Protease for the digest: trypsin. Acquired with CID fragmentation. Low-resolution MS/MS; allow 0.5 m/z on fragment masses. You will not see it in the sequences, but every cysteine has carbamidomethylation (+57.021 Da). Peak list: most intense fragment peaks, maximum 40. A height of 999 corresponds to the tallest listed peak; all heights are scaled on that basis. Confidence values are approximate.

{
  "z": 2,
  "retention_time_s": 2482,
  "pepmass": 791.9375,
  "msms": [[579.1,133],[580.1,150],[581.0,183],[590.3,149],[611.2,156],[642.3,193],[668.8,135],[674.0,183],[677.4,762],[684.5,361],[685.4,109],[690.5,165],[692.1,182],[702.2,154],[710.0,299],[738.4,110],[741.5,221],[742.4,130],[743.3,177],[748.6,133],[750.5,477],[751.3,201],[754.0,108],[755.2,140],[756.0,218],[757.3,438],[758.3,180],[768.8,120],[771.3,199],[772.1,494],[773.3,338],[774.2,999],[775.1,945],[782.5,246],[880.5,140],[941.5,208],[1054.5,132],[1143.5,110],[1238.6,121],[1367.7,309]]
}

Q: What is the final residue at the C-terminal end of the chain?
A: Lysine, i.e. K.

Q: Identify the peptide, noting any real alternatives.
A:
1) SKPSEIALPVTDPTK, 0.98

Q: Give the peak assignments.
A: [(642.3, "b6"), (684.5, "y13^2"), (748.6, "y14^2"), (757.3, "y7"), (758.3, "y7 isotope"), (941.5, "y9"), (1054.5, "y10"), (1238.6, "b12"), (1367.7, "y13")]

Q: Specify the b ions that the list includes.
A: b6 and b12.